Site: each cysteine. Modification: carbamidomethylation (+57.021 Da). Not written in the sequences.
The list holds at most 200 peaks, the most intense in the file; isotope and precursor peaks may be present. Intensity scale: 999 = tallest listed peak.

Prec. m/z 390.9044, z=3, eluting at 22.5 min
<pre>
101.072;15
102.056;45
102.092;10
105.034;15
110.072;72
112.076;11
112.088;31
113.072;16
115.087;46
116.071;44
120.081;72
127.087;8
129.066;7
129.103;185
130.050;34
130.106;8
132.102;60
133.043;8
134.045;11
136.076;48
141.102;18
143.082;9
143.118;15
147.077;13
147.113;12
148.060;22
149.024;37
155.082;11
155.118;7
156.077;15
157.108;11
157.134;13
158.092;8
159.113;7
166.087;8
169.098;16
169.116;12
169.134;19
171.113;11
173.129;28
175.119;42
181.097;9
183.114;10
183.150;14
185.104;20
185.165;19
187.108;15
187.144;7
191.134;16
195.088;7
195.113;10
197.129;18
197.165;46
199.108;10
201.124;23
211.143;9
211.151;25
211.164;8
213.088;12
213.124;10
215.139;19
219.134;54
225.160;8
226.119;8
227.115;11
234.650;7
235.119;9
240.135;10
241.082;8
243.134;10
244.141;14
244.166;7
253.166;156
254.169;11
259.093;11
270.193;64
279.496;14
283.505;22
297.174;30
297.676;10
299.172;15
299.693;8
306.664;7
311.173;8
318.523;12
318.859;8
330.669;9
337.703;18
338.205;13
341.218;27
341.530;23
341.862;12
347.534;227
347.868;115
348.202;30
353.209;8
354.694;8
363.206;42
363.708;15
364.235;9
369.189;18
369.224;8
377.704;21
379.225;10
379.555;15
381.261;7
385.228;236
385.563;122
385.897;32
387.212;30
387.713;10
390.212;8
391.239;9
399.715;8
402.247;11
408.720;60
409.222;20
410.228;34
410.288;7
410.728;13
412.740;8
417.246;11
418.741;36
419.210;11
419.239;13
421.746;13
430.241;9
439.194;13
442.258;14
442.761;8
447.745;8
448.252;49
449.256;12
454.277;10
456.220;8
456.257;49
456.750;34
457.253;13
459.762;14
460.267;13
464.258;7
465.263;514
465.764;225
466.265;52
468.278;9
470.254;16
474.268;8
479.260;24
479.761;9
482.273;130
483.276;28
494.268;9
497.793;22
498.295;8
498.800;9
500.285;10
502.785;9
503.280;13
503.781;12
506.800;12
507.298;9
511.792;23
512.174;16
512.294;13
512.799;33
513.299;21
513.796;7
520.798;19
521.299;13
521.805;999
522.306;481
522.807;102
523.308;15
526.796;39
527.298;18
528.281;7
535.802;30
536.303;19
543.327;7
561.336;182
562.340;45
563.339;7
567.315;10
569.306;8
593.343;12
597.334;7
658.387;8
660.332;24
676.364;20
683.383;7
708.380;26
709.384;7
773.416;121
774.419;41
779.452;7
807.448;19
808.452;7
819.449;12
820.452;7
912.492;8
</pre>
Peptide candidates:
* KIRPDSRVSL 0.99
Molecular formula: C50H91N17O15
Calculated mass: 1169.6881 Da
Precursor mass error: +2.8 ppm
Share of listed intensity explained: 58%
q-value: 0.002
Measured neutral mass: 1169.691 Da
Residues the ladder does not order: S6-V8
Identified fragments: 112.09 = Imm-R-NH3; 132.10 = y1; 159.11 = internal VS-CO; 169.10 = internal VS-H2O; 187.11 = internal VS; 191.13 = b3-NH3++; 201.12 = y2-H2O; 213.09 = internal PD; 219.13 = y2; 225.16 = b2-NH3; 244.14 = internal SR; 270.19 = internal IR; 297.17 = b5-NH3++; 297.68 = b5-NH3++ isotope; 369.19 = internal RPD; 381.26 = b3-NH3; 385.23 = parent-NH3+++; 385.56 = parent-NH3+++ isotope; 385.90 = parent-NH3+++ 2nd isotope; 387.21 = y7++; 387.71 = y7++ isotope; 418.74 = b7-NH3++; 419.24 = b7-NH3++ isotope; 430.24 = internal SRVS; 456.22 = internal RPDS; 456.26 = y8-H2O++; 456.75 = y8-NH3++; 457.25 = y8-NH3++ isotope; 465.26 = y8++; 465.76 = y8++ isotope; 466.27 = y8++ 2nd isotope; 468.28 = b8-NH3++; 482.27 = internal IRPD; 483.28 = internal IRPD isotope; 511.79 = b9-NH3++; 512.29 = b9-NH3++ isotope; 512.80 = y9-H2O++; 513.30 = y9-H2O++ isotope; 513.80 = y9-H2O++ 2nd isotope; 521.81 = y9++; 522.31 = y9++ isotope; 522.81 = y9++ 2nd isotope; 523.31 = y9++ 3rd isotope; 543.33 = y5-H2O; 561.34 = y5; 562.34 = y5 isotope; 563.34 = y5 2nd isotope; 593.34 = b5-NH3; 676.36 = y6; 773.42 = y7; 774.42 = y7 isotope; 912.49 = y8-NH3

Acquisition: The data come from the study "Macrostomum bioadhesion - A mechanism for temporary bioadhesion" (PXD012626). The sample originates from Macrostomum lignano. Recorded for this sample: strain: DV1; material: tail tissue; extract: deglycosylated. The digesting enzyme was Lys-N. The instrument was Q Exactive, and the fragmentation method was HCD.